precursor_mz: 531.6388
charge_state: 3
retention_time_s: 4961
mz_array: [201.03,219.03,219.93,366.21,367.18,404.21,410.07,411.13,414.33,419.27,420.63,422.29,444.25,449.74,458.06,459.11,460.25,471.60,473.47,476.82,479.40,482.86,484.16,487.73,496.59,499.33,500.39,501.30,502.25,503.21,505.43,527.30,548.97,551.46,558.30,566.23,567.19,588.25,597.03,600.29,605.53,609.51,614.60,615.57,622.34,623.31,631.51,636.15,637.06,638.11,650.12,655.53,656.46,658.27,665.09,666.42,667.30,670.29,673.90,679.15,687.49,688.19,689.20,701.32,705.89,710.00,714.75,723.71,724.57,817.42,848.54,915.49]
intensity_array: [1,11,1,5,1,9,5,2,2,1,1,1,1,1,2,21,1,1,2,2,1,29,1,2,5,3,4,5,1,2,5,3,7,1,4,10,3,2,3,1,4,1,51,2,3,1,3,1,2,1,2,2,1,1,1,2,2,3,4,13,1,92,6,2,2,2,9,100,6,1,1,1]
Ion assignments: 723.71: b14(2+), 688.19: b13(2+), 614.60: b12(2+), 482.86: b14(3+), 459.11: b13(3+), 679.15: b13-H2O(2+) or y6, 219.03: y2, 566.23: y5, 714.75: b14-H2O(2+) or b14-NH3(2+), 404.21: b12-H2O(3+) or b12-NH3(3+), 366.21: y3, 499.33: a5, 527.30: b5, 567.19: y5 iso1, 655.53: b6, 710.00: y14-H2O(2+), 367.18: y3 iso1, 656.46: b6 iso1
Top candidate: RGVTIKSTAISLFAE, 99%
PTMs: none
Formula: C71H121N19O22
Theoretical neutral mass: 1591.8934 Da
Mass error: +0.8 ppm
Share of listed intensity explained: 75%
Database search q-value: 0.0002
Source protein: Elongation factor 2 (eft201, O14460)
Organism: Schizosaccharomyces pombe
Precursor neutral mass: 1591.895 Da
Residues whose order the peaks leave open: R1-I5, S7-I10, S11-L12

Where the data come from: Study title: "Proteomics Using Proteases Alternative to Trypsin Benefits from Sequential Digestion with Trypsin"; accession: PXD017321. The sample is from Schizosaccharomyces pombe OY26. Experimental condition: strain: oy26; material: whole cell lysate; extract: in-gel digest with GluC. Protein digestion was performed with Glu-C. Instrument and fragmentation method: LTQ Orbitrap Elite, CID. The fragment scans are low resolution (about ±0.5 m/z).